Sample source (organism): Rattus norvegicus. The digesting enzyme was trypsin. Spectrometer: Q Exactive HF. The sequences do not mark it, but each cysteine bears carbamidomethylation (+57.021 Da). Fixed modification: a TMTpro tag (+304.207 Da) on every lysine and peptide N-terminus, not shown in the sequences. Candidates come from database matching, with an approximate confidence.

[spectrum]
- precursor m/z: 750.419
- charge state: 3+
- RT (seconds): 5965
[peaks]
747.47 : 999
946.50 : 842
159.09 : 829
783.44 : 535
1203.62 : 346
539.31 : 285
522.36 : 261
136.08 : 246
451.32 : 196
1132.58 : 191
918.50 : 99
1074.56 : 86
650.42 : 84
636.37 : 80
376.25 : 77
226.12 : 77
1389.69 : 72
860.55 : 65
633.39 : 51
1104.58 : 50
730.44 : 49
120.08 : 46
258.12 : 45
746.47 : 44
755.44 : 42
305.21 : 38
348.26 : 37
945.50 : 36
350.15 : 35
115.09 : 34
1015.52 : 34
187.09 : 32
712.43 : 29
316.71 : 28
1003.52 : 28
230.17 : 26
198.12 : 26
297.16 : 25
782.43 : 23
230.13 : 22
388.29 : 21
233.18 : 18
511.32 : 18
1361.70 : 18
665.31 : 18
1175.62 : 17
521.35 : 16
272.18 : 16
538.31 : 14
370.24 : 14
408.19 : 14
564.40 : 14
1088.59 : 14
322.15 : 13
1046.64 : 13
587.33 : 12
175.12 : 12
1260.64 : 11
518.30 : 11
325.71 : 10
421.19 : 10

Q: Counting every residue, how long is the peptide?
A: Its length is 13 residues.

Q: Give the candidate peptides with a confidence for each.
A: AYPFYWAWLPQAK
Match confidence: confident
Other contenders: none in contention

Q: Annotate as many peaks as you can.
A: 451.32 y1, 522.36 y2, 650.42 y3, 325.71 y3²⁺, 747.47 y4, 860.55 y5, 1046.64 y6, 376.25 b1, 539.31 b2, 636.37 b3, 783.44 b4, 946.50 b5, 1132.58 b6, 1203.62 b7, 1389.69 b8, 633.39 y3-NH3, 730.44 y4-NH3, 348.26 a1, 511.32 a2, 755.44 a4, 918.50 a5, 1104.58 a6, 1175.62 a7, 1361.70 a8, 198.12 internal-PQ-CO, 226.12 internal-PQ, 230.13 internal-WA-CO, 258.12 internal-WA, 297.16 internal-PQA, 322.15 internal-YW-CO, 350.15 internal-YW, 408.19 internal-YPF, 421.19 internal-YWA, 665.31 internal-PFYWA, 120.08 Imm-F, 136.08 Imm-Y, 159.09 Imm-W, 305.21 whole tag

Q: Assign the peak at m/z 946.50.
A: The m/z 946.50 peak is b5, meaning the first 5 residues (AYPFY), charge 1+.

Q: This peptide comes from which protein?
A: Phosphatidylinositol 4-kinase type 2-alpha (Pi4k2a, Q99M64), residues 360 to 372.

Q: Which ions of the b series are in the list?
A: b1, b2, b3, b4, b5, b6, b7 and b8.